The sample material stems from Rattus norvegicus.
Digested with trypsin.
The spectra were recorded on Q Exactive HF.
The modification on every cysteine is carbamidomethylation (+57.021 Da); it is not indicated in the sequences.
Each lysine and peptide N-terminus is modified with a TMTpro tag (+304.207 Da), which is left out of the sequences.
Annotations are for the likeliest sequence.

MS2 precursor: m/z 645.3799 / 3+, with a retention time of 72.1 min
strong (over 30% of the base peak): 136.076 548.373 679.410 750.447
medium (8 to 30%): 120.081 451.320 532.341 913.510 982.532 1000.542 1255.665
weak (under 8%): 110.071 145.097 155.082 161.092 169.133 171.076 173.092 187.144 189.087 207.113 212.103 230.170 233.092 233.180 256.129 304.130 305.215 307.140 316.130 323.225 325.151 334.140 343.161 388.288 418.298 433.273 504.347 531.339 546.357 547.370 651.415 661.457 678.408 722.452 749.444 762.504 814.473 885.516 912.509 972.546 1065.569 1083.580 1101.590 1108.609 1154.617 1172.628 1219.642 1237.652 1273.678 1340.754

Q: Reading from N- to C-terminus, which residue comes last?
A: K, lysine.

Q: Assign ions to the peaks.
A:
  451.32 y1 +K
  548.37 y2 +P
  661.46 y3 +I
  762.50 y4 +T
  433.27 b1 +Q
  532.34 b2 +V
  679.41 b3 +F
  750.45 b4 +A
  913.51 b5 +Y
  1000.54 b6 +S
  1101.59 b7 +T
  1172.63 b8 +A
  1273.68 b9 +T
  982.53 b6-H2O
  1083.58 b7-H2O
  1154.62 b8-H2O
  1255.67 b9-H2O
  504.35 a2
  651.42 a3
  722.45 a4
  885.52 a5
  972.55 a6
  145.10 int TA-CO
  155.08 int TA-H2O
  161.09 int ST-CO
  171.08 int ST-H2O
  173.09 int TA
  189.09 int ST
  120.08 immonium F
  136.08 immonium Y
  305.22 whole tag

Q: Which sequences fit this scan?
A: QVFAYSTATIPK (99%)

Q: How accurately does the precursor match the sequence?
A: From the calculated m/z, 645.3796, an error of +0.5 ppm follows.

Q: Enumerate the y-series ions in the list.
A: y1, y2, y3 and y4.